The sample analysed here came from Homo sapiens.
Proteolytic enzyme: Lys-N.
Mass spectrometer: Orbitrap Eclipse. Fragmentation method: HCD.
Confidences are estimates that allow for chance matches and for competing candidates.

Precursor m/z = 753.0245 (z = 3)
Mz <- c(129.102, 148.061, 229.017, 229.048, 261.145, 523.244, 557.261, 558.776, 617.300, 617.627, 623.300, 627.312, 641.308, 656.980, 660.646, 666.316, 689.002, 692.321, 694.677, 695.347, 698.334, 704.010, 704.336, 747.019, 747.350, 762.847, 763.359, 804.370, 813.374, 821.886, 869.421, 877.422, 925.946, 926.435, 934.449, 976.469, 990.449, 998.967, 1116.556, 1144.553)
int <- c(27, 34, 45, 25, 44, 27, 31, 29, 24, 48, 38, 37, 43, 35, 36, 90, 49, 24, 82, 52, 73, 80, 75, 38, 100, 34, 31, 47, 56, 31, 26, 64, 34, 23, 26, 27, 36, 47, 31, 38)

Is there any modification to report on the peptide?
Yes, it is modified: carbamidomethylation on C8.

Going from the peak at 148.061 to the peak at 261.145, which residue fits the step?
A difference of 113.084 is observed; it matches leucine or isoleucine (L/I), residue mass 113.084.

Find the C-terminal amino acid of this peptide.
Glutamate (E).

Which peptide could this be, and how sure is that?
KNRTQEQC[Carbamidomethyl]VHNETKNELE (0.99)

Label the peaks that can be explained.
148.06,y(1)
261.15,y(2)
523.24,b(8)^2
557.26,y(9)^2
641.31,b(10)^2
698.33,b(11)^2
747.02,precursor-18^3
747.35,precursor-17^3
762.85,b(12)^2
804.37,b(13)-18^2
813.37,b(13)^2
877.42,b(14)^2
925.95,b(15)-17^2
934.45,b(15)^2
976.47,y(8)
990.45,b(16)-17^2
998.97,b(16)^2
1116.56,a(9)
1144.55,b(9)

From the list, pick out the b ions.
b8, b9, b10, b11, b12, b13, b14, b15 and b16.

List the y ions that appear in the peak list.
y1, y2, y8 and y9.

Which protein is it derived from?
Dynamin-like GTPase OPA1, mitochondrial (OPA1, O60313), residues 779 to 796.